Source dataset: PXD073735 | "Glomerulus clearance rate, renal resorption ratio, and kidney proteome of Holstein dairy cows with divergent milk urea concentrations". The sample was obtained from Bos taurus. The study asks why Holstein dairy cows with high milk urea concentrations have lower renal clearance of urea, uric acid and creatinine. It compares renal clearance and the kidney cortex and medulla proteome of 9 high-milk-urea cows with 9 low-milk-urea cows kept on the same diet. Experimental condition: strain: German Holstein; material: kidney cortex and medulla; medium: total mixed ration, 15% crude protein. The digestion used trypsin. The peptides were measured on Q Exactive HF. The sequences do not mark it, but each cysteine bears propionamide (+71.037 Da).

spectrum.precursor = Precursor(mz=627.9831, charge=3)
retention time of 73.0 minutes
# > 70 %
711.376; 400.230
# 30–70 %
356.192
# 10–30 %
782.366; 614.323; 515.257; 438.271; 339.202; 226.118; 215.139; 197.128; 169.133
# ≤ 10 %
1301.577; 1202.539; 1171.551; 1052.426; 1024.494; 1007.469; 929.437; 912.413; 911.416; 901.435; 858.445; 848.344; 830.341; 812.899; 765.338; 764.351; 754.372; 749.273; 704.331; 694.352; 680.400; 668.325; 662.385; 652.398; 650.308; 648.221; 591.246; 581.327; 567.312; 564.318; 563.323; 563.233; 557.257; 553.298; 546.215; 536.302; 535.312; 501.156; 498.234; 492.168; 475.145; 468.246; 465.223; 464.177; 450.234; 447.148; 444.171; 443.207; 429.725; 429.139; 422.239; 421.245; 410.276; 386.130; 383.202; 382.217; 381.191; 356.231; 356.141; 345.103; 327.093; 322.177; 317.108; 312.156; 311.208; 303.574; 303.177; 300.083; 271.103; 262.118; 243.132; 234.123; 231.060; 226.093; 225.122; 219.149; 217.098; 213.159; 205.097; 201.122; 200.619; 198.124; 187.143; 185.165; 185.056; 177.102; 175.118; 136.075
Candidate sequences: {"ELPQLVN[Deamidated]DNFPVDPQR": "60%", "ELPQLVNDN[Deamidated]FPVDPQR": "35%"}
The site of the modification is ambiguous.
Organism: Bos taurus | Measured neutral mass: 1880.927 Da
Assignments (best match): 169.133 int(PV-CO), 175.118 y1, 185.165 int(LV-CO), 197.128 int(PV), 198.124 int(PQ-CO), 200.619 y3++, 213.159 int(LV), 215.139 a2, 225.122 b2-H2O, 226.118 int(PQ), 231.060 int(N[Deamidated]D), 234.123 int(NF-CO), 243.132 b2, 262.118 int(NF), 303.177 y2, 312.156 int(PVD), 322.177 b3-H2O, 339.202 int(LPQ), 345.103 int(N[Deamidated]DN), 356.192 y6++, 382.217 y3-H2O, 383.202 y3-NH3, 400.230 y3, 429.725 y7++, 438.271 int(PQLV), 444.171 int(VN[Deamidated]DN), 450.234 b4-H2O, 468.246 b4, 492.168 int(N[Deamidated]DNF), 498.234 y4-NH3, 515.257 y4, 553.298 int(PQLVN[Deamidated]), 563.323 b5-H2O, 581.327 b5, 614.323 y5, 652.398 a6, 662.385 b6-H2O, 668.325 int(PQLVN[Deamidated]D), 680.400 b6, 694.352 y6-NH3, 711.376 y6, 858.445 y7, 1007.469 b9-NH3, 1024.494 b9, 1171.551 b10, 1202.539 y10